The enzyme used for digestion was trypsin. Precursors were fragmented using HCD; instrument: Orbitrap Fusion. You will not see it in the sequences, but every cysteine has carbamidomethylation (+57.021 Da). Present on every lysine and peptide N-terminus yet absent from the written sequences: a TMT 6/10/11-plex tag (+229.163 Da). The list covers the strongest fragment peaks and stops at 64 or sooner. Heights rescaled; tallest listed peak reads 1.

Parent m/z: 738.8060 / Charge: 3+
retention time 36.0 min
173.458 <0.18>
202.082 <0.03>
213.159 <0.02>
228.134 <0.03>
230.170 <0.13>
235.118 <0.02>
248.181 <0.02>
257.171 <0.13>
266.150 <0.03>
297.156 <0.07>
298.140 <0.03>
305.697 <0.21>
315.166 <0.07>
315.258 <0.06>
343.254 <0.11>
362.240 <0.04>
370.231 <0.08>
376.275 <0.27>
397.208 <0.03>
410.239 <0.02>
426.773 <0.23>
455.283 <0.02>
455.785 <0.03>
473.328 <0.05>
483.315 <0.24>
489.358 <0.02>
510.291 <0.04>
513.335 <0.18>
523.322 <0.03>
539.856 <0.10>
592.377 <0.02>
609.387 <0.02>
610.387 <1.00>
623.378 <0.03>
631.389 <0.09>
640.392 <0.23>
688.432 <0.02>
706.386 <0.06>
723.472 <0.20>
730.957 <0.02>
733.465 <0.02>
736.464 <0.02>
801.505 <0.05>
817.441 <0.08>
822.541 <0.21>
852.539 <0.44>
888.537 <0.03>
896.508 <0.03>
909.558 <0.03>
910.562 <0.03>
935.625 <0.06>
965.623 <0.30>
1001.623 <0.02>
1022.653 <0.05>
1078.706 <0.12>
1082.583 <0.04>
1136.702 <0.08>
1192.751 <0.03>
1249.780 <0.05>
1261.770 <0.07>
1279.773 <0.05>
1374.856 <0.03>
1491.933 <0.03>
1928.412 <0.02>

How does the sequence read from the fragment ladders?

Precursor: m/z 738.8060; charge: 3+; neutral mass: 2213.396 Da.

y ions read from the C-terminal end; the starting point is water plus a proton (19.018):
y1 376.275: +357.257 = K(+229.16)
y2 513.335: +137.060 = H
y3 610.387: +97.052 = P
y4 723.472: +113.085 = L/I
y5 822.541: +99.069 = V
y6 935.625: +113.084 = L/I
y7 1022.653: +87.028 = S
y8 1136.702: +114.049 = N
y9 1249.780: +113.078 = L/I
Step from the last y ion to MH+: 964.62 = a gap, left open

The b ladder begins at 1.007 (a proton) and is read from the N-terminus:
b1 343.254: +342.247 = L/I with the terminal +229.16
b? 640.392: +297.138 = a gap, left open
b? 852.539: +212.147 = possibly L/I + V
b? 965.623: +113.084 = L/I
b? 1078.706: +113.083 = L/I
b? 1192.751: +114.045 = N
b? 1279.773: +87.022 = S
b? 1491.933: +212.160 = possibly L/I + V

From these steps alone: L{297.138}{212.147}LLNSLVLPHK. L = Leu or Ile.

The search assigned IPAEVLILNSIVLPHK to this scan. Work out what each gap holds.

PAE weighs 297.132, for the gap of 297.138.
VL weighs 212.152, for the gap of 212.147.
The peptide's calculated mass is 2213.392 Da.

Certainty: 99%
Explained peaks: 202.082 int NS, 213.159 int VL, 228.134 int LN, 230.170 intact tag, 235.118 int PH, 257.171 y2++, 297.156 int LNS-H2O, 298.140 int PAE, 305.697 y3++, 315.166 int LNS, 315.258 a1+, 343.254 b1+, 362.240 y4++, 376.275 y1+, 397.208 int PAEV, 455.283 int EVLI, 510.291 int PAEVL, 513.335 y2+, 592.377 y3-H2O+, 610.387 y3+, 623.378 int PAEVLI, 640.392 b4+, 723.472 y4+, 822.541 y5+, 852.539 b6+, 935.625 y6+, 965.623 b7+, 1022.653 y7+, 1078.706 b8+, 1136.702 y8+, 1192.751 b9+, 1249.780 y9+, 1261.770 b10-H2O+, 1279.773 b10+, 1374.856 b11-H2O+, 1491.933 b12+